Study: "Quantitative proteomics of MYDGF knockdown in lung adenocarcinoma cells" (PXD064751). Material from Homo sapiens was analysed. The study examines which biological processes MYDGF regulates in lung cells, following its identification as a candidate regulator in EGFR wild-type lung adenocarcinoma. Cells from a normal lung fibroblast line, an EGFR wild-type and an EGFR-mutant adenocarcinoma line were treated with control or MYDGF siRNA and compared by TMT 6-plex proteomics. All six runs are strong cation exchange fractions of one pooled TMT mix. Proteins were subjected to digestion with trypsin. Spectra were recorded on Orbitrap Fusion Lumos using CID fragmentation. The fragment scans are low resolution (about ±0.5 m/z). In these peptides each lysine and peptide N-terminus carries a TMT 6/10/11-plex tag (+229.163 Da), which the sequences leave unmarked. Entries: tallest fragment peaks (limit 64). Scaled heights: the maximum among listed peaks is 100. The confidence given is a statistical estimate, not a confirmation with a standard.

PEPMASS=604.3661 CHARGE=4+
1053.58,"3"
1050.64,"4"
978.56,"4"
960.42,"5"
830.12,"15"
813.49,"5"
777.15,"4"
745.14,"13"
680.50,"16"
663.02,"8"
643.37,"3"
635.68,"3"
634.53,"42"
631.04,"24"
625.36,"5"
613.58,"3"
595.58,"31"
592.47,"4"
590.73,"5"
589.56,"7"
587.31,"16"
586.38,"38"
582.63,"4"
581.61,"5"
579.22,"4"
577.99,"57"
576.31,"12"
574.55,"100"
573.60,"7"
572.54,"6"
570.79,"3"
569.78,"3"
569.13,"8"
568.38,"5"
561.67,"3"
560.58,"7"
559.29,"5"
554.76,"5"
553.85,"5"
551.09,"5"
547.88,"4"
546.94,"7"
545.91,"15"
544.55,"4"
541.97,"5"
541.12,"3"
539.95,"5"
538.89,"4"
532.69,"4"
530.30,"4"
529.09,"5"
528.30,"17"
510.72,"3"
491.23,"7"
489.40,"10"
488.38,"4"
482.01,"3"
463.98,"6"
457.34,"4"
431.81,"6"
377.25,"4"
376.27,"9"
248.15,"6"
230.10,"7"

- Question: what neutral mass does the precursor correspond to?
  2413.435 Da, i.e. (m/z − 1.00728) × 4.

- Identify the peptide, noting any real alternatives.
  LAQTLGLEVLGDIPLHLNIR
Certainty: confident

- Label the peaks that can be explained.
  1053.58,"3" unassigned
1050.64,"4" unassigned
978.56,"4" unassigned
960.42,"5" unassigned
830.12,"15" y15++
813.49,"5" b6
777.15,"4" unassigned
745.14,"13" y13++
680.50,"16" y12++
663.02,"8" b11++
643.37,"3" b4
635.68,"3" unassigned
634.53,"42" b10++
631.04,"24" y11++
625.36,"5" unassigned
613.58,"3" unassigned
595.58,"31" unassigned
592.47,"4" unassigned
590.73,"5" unassigned
589.56,"7" unassigned
587.31,"16" unassigned
586.38,"38" unassigned
582.63,"4" unassigned
581.61,"5" unassigned
579.22,"4" unassigned
577.99,"57" b9++
576.31,"12" unassigned
574.55,"100" y10++
573.60,"7" unassigned
572.54,"6" unassigned
570.79,"3" unassigned
569.78,"3" unassigned
569.13,"8" unassigned
568.38,"5" unassigned
561.67,"3" unassigned
560.58,"7" unassigned
559.29,"5" unassigned
554.76,"5" unassigned
553.85,"5" unassigned
551.09,"5" unassigned
547.88,"4" unassigned
546.94,"7" unassigned
545.91,"15" y9++
544.55,"4" unassigned
541.97,"5" unassigned
541.12,"3" unassigned
539.95,"5" unassigned
538.89,"4" unassigned
532.69,"4" unassigned
530.30,"4" unassigned
529.09,"5" unassigned
528.30,"17" b8++
510.72,"3" unassigned
491.23,"7" unassigned
489.40,"10" unassigned
488.38,"4" unassigned
482.01,"3" unassigned
463.98,"6" unassigned
457.34,"4" unassigned
431.81,"6" unassigned
377.25,"4" unassigned
376.27,"9" unassigned
248.15,"6" unassigned
230.10,"7" unassigned

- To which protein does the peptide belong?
  Iron-sulfur cluster transfer protein NUBPL (NUBPL, Q8TB37), residues 262 to 281.

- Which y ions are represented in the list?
  y9, y10, y11, y12, y13 and y15.